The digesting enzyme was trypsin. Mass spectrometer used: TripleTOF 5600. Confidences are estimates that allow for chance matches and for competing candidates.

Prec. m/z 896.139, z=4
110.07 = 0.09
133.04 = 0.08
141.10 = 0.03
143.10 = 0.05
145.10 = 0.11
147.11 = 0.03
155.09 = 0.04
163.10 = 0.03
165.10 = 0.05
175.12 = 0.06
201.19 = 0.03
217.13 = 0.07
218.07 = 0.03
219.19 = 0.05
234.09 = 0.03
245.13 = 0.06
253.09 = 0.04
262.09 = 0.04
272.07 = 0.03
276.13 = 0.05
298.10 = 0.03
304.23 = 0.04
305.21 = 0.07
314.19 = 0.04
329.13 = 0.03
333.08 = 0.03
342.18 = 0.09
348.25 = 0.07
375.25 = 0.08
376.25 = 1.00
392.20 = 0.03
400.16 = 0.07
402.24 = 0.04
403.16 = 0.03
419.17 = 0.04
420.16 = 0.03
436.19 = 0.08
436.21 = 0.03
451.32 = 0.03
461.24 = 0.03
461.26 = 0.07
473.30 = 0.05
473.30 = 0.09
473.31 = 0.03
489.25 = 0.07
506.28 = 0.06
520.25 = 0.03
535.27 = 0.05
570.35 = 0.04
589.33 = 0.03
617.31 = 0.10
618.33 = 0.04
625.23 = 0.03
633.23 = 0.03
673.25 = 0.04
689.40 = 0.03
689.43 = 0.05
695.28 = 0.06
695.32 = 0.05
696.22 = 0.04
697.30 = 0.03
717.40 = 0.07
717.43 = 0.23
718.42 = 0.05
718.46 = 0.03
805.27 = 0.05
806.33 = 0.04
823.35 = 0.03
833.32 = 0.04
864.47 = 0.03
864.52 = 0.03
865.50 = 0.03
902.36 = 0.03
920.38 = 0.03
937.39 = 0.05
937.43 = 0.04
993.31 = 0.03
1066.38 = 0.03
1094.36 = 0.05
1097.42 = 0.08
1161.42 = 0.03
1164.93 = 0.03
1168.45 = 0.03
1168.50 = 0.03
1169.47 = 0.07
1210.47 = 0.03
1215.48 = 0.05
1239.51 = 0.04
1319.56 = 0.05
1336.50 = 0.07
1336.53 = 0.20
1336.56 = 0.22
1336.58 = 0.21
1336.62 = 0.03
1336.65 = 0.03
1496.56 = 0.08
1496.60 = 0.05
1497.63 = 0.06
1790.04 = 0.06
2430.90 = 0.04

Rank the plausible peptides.
(itraq8)-APPFFQC(cam)TC(cam)GDTFDHC(cam)PAAC(cam)NQC(cam)VC(cam)TR
Estimated probability: 0.99

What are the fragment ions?
b1	376.25
b4	717.43
y11	1336.56
int. PPFFQ	617.31
imm. H	110.07
int. PPF	342.18
b2	473.30
y8	1097.42
imm. C(cam)	133.04
y3	436.19
a1	348.25
int. PPFF	489.25
int. FDH	400.16
y1	175.12
y5	695.28
y12	1496.60
y7	937.39
y20^2	1215.48
y4	535.27
b3	570.35
y3-NH3	419.17
y6-NH3	806.33
y10	1239.51
y6	823.35
y19^2	1164.93
int. C(cam)PA	329.13
y9	1168.45
b5	864.47
y7-NH3	920.38
int. PFF	392.20

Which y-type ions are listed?
y1, y3, y4, y5, y6, y7, y8, y9, y10, y11, y12, y19 and y20.

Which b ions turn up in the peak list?
b1, b2, b3, b4 and b5.

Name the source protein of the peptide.
Bowman-Birk type proteinase inhibitor B-II (DS421_19g657400, A0A6B9V9B1), residues 65 to 91; it is shared, with other genes numbering 1.

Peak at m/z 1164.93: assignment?
m/z: 1164.93 | Ion: y19^2 | Description: the last 19 residues (CGDTFDHCPAACNQCVCTR), charge 2+